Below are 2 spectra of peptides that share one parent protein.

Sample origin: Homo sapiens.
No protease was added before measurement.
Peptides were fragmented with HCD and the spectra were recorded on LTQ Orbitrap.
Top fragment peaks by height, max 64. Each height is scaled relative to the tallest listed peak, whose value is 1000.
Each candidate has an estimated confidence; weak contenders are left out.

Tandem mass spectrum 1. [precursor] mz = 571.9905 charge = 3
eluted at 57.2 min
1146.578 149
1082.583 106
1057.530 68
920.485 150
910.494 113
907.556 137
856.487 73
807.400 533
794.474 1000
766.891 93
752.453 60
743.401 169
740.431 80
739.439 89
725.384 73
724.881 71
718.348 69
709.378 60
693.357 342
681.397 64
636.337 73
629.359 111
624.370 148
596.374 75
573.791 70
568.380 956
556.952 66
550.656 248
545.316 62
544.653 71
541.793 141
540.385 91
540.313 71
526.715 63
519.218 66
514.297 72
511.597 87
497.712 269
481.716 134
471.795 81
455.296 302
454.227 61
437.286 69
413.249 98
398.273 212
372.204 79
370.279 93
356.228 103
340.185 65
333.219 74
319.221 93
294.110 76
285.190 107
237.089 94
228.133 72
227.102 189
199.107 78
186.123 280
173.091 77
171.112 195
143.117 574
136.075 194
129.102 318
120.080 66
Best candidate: AVGKVIPELNGKLTGM[Oxidation]A (99%)
Interpreted peaks:
m/z 237.09: y(2) +M[Oxidation]A
m/z 294.11: y(3) +G
m/z 636.34: y(6) +KLT
m/z 693.36: y(7) +G
m/z 807.40: y(8) +N
m/z 920.49: y(9) +L
m/z 1146.58: y(11) +PE
m/z 573.79: y(11)^2+
m/z 171.11: b(2) +AV
m/z 228.13: b(3) +G
m/z 356.23: b(4) +K
m/z 455.30: b(5) +V
m/z 568.38: b(6) +I
m/z 333.22: b(7)^2+ +P
m/z 794.47: b(8) +E
m/z 907.56: b(9) +L
m/z 739.44: b(15)^2+
m/z 173.09: y(2)-64
m/z 629.36: y(7)-64
m/z 743.40: y(8)-64
m/z 856.49: y(9)-64
m/z 1082.58: y(11)-64
m/z 541.79: y(11)-64^2+
m/z 437.29: b(5)-18
m/z 143.12: a(2)
m/z 540.39: a(6)
m/z 550.66: p-64^3+
m/z 186.12: int(GK)
m/z 199.11: int(PE-28)
m/z 227.10: int(PE)
m/z 285.19: int(VGK)
m/z 340.19: int(IPE)
m/z 398.27: int(GKVI)
m/z 413.25: int(LNGK)
m/z 454.23: int(PELN)

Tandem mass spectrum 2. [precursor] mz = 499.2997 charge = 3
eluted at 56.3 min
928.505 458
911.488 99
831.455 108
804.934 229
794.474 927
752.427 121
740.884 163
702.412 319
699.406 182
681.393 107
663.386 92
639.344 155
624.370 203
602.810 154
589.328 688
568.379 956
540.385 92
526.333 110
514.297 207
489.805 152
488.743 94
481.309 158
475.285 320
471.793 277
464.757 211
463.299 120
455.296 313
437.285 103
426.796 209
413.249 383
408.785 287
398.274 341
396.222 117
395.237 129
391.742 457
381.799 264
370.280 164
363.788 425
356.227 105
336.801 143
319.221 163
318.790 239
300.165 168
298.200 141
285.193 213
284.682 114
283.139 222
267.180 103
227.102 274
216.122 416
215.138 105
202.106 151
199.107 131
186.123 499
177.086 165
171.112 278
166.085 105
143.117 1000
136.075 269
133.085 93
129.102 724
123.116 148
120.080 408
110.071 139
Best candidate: AVGKVIPELNGKLTG (99%)
Interpreted peaks:
m/z 177.09: y(2) +TG
m/z 475.29: y(5) +GKL
m/z 589.33: y(6) +N
m/z 702.41: y(7) +L
m/z 831.46: y(8) +E
m/z 928.51: y(9) +P
m/z 464.76: y(9)^2+
m/z 663.39: y(13)^2+
m/z 171.11: b(2) +AV
m/z 356.23: b(4) +GK
m/z 455.30: b(5) +V
m/z 568.38: b(6) +I
m/z 794.47: b(8) +PE
m/z 911.49: y(9)-17
m/z 437.29: b(5)-18
m/z 143.12: a(2)
m/z 540.39: a(6)
m/z 285.19: int(VGK)
m/z 300.17: int(NGK)
m/z 398.27: int(GKVI)
m/z 413.25: int(LNGK)
m/z 639.34: int(PELNGK)

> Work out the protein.
Glyceraldehyde-3-phosphate dehydrogenase (GAPDH, P04406).

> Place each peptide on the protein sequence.
AVGKVIPELNGKLTG (216-230), AVGKVIPELNGKLTGMA (216-232).

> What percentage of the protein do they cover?
The peptides include 17 of the 335 residues of the protein (5%).